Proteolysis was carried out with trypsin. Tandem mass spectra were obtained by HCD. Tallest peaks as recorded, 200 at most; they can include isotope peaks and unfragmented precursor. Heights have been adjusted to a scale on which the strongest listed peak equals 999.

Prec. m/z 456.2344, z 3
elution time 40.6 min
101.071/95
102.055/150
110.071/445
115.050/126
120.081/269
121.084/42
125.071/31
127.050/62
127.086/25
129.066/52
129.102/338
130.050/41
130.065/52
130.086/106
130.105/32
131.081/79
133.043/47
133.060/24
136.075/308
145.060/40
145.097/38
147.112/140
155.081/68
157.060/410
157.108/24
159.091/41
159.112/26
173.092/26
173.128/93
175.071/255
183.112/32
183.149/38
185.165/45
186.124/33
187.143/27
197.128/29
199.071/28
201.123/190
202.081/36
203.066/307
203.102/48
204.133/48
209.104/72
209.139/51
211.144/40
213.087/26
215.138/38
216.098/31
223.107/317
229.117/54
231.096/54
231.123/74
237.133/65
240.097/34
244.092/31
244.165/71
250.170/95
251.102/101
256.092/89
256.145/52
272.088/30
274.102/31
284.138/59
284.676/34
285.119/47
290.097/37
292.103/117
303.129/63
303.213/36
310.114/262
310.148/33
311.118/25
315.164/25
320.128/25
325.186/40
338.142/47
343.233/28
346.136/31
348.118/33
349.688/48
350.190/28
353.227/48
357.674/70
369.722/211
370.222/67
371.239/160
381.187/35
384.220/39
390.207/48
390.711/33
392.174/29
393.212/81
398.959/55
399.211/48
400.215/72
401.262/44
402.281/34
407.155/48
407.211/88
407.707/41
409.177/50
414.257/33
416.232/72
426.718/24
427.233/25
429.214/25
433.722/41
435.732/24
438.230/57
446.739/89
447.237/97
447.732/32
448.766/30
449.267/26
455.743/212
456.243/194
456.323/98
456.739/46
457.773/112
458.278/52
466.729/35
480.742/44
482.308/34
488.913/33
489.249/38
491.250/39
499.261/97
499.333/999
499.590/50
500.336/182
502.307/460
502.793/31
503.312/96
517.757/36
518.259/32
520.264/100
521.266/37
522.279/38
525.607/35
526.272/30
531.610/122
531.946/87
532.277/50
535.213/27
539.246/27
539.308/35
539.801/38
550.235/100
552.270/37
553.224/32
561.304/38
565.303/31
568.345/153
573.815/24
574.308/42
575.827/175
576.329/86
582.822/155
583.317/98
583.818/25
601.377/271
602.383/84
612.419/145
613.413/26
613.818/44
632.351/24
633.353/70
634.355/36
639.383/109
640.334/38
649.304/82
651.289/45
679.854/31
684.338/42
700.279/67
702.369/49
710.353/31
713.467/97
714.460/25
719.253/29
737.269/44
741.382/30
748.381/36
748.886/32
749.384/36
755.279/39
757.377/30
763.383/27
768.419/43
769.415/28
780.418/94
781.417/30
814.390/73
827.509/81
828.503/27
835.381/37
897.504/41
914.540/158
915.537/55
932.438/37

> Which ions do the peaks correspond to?
mz,ion
147.112,y_1
303.213,y_2
402.281,y_3
499.333,y_4
250.170,y_4²⁺
612.419,y_5
713.467,y_6
827.509,y_7
414.257,y_7²⁺
914.540,y_8
539.308,y_9²⁺
582.822,y_10²⁺
640.334,y_11²⁺
203.066,b_2
290.097,b_3
755.279,b_7
129.102,y_1-H2O
130.086,y_1-NH3
482.308,y_4-NH3
448.766,y_8-H2O²⁺
573.815,y_10-H2O²⁺
574.308,y_10-NH3²⁺
272.088,b_3-H2O
737.269,b_7-H2O
175.071,a_2
285.119,int SNT-H2O
303.129,int SNT
353.227,int PVR
136.075,immonium Y
449.267,y_8-H2O²⁺ M+1
500.336,y_4 M+1
915.537,y_8 M+1

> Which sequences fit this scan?
- SDSYSNTLPVRK (confidence 99%)

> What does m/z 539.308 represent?
m/z 539.308 is identified as y_9²⁺, representing the last 9 residues (YSNTLPVRK), charge 2+.